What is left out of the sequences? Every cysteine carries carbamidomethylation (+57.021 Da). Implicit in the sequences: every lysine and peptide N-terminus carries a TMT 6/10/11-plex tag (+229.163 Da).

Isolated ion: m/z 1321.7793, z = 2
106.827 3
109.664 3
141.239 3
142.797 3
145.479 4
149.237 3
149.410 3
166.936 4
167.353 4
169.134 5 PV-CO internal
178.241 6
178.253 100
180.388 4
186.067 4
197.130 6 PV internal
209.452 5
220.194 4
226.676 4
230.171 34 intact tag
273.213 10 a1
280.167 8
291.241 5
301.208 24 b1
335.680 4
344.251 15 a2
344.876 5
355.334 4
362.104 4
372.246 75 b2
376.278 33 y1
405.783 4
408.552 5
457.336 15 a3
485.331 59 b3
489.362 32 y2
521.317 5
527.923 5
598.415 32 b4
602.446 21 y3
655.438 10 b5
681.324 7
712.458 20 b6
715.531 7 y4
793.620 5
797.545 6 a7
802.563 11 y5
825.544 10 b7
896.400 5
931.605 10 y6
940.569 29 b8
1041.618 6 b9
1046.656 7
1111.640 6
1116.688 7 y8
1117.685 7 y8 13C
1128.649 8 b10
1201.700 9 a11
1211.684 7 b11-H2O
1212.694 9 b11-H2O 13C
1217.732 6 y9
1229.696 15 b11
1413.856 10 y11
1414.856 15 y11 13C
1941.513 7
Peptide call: AAILGGLDTSTPVTANESLILK, very high
Mods: only the fixed ones; Molecular formula: C112[13C]8H206N26[15N]2O37; Calculated mass: 2641.5308 Da; Matched intensity: 70%; Protein's organism: Desulfitobacterium hafniense

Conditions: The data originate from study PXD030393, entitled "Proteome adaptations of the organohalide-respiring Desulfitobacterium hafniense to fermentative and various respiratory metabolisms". Derived from Desulfitobacterium hafniense DCB-2. Experimental condition: strain: DCB-2; material: cells; extract: OFF-Gel peptide fraction; fraction: 02. The peptides come from proteins digested with trypsin. Spectra from Orbitrap Fusion Lumos, fragmentation method HCD.